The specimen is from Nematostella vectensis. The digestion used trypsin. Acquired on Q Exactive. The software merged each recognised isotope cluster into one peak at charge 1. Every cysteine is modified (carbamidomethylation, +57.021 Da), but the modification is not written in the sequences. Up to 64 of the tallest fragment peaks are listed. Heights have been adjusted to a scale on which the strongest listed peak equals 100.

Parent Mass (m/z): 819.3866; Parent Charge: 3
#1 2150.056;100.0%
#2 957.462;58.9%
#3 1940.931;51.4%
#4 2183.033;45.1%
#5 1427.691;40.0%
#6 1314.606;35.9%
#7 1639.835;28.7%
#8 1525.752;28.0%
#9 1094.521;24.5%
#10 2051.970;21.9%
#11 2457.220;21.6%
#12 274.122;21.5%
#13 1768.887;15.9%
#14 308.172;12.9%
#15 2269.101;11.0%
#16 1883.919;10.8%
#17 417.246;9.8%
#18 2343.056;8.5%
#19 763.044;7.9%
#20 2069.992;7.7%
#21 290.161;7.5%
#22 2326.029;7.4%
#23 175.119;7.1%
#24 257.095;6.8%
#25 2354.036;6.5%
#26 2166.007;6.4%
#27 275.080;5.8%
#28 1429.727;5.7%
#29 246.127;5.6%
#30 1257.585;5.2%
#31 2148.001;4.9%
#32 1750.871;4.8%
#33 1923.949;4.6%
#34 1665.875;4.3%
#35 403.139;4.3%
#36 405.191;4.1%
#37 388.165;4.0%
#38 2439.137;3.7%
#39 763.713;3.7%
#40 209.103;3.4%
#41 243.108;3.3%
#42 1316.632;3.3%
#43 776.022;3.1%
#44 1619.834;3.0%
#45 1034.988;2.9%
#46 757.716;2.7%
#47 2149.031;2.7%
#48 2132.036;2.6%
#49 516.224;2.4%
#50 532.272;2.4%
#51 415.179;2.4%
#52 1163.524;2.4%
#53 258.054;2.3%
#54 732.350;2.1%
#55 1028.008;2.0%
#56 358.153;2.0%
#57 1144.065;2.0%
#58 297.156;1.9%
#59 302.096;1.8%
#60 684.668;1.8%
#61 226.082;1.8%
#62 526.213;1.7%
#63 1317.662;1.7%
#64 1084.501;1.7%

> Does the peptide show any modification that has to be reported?
No modification to report.

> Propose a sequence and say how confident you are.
{"ICNQGDELVLGYHPQAEDIER": "very strong, 99%"}

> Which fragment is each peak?
y8 at 957.462; y17 at 1940.931; y19 at 2183.033; y12 at 1427.691; y11 at 1314.606; y14 at 1639.835; y9 at 1094.521; y18-NH3 at 2051.970; b2 at 274.122; y15 at 1768.887; y16 at 1883.919; y3 at 417.246; y20 at 2343.056; y20-NH3 at 2326.029; y1 at 175.119; y19-NH3 at 2166.007; CN internal at 275.080; a2 at 246.127; y10 at 1257.585; y15-H2O at 1750.871; CNQ internal at 403.139; b3 at 388.165; NQ internal at 243.108; b4 at 516.224; y4 at 532.272; GDEL internal at 415.179; y20-NH3^2 at 1163.524; y6 at 732.350; GYH internal at 358.153; PQA internal at 297.156; GDE internal at 302.096